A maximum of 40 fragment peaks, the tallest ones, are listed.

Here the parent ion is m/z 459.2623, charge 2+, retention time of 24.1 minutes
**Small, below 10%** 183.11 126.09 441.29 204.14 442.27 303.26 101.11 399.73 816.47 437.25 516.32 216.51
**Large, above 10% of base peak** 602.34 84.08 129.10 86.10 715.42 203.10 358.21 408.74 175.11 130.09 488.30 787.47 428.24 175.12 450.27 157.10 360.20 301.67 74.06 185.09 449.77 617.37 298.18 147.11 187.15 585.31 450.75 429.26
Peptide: TTINKNAR - 99%
Calculated monoisotopic mass: 916.5090 Da
Explained intensity: 63%
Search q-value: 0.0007
From protein: Large ribosomal subunit protein eL28 (RPL28, P46779)
Stretches of unproven order: N6-A7
Explained peaks: y1 (175.12), y3 (360.20), y4 (488.30), y5 (602.34), y5++ (301.67), y6 (715.42), y6++ (358.21), y7 (816.47), y7++ (408.74), b2 (203.10), y5-NH3 (585.31), y7-H2O++ (399.73), b2-H2O (185.09), b3-H2O (298.18), a1 (74.06), parent-NH3++ (450.75), imm. K-NH3 (84.08), imm. L/I (86.10), imm. K (101.11)

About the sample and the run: The sample was sourced from Homo sapiens. Sample conditions: strain: U2OS; material: cells (histone gel bands from total extract). The digest was prepared with trypsin. Instrument: Q Exactive HF, HCD.